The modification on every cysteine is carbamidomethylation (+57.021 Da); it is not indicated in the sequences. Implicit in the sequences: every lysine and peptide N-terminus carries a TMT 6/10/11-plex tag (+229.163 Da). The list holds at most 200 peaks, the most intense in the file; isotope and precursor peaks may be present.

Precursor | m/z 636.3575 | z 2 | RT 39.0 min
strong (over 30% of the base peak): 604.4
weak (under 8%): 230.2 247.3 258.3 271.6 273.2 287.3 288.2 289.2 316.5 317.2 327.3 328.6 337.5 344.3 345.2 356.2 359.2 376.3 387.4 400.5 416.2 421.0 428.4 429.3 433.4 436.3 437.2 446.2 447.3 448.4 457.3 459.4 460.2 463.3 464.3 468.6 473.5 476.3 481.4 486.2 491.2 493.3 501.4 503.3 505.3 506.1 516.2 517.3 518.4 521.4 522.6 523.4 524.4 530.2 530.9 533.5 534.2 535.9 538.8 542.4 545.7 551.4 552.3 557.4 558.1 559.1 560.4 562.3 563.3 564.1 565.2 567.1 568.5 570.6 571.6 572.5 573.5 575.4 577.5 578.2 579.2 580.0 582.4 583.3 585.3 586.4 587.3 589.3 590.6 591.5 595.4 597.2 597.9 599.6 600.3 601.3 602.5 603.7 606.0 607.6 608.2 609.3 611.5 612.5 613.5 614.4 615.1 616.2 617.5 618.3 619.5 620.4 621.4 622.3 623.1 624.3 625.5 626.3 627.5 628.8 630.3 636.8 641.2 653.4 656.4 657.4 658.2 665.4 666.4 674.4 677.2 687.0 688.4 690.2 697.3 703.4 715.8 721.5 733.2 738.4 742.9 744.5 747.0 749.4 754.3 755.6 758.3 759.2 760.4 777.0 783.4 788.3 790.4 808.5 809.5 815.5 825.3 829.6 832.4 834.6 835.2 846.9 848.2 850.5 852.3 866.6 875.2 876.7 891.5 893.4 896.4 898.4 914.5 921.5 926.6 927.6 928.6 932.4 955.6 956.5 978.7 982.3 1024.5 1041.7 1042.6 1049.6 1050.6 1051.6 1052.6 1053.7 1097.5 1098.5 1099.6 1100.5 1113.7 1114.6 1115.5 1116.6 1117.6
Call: SFSPTM(+15.99)K
Confidence in the match: 90%
Runners-up: none
Mods: oxidation on M6
Precursor error: +0.6 ppm
Matched intensity: 4%
Bonds covered: 1 of 6
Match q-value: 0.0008
Species: Homo sapiens
Neutral mass: 1270.700 Da
Residues whose order the peaks leave open: S1-S3, P4-K7
Ion assignments: 627.5 precursor-18^2+, 551.4 b3, 552.3 b3 M+1

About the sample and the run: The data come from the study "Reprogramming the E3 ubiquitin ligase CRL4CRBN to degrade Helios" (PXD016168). Sampled organism(s): Homo sapiens. Proteolytic enzyme: trypsin. Acquired on Orbitrap Fusion Lumos with CID. MS2 resolution: low (0.5 m/z tolerance).